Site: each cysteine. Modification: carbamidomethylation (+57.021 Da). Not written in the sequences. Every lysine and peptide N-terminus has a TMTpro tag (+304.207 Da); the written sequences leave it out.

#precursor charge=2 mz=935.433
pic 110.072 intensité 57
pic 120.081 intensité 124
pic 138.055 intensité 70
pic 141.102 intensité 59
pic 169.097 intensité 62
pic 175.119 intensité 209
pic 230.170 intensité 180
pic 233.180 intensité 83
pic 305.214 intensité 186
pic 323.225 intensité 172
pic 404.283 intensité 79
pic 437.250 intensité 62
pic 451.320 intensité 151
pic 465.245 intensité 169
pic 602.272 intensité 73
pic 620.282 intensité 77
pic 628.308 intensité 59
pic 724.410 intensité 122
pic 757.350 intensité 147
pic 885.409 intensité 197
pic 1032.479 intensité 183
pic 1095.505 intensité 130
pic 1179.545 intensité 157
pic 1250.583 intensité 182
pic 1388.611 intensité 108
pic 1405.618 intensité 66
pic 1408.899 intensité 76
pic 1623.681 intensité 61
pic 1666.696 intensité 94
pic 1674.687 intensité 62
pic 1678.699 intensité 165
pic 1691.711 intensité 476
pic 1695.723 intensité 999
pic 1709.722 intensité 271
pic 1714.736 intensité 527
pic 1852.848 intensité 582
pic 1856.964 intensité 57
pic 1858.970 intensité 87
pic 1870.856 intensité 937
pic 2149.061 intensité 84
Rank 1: CYEQFFAP(+15.99)TCAR
Assignment confidence: 0.70
Other possibilities: none found
Measured neutral mass: 1868.851 Da
Fragment matches: 175.119 [y1], 620.282 [y5], 1405.618 [y11], 465.245 [b1], 628.308 [b2], 757.350 [b3], 885.409 [b4], 1032.479 [b5], 1179.545 [b6], 1250.583 [b7], 602.272 [y5-H2O], 1095.505 [y9-H2O], 437.250 [a1], 120.081 [immonium F], 305.214 [cleaved tag]

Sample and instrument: This one is from Python bivittatus. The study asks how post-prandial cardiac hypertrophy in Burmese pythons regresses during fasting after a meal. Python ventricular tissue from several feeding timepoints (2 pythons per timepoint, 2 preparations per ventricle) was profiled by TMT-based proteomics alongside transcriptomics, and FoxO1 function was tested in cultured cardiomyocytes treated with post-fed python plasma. Sample details: material: heart ventricle tissue; mixed: pooled feeding timepoints (TMT multiplex). Digested with trypsin. Acquisition was done on Q Exactive HF-X. Multiply charged fragments may be listed at their singly charged m/z, since the data were charge-deconvoluted.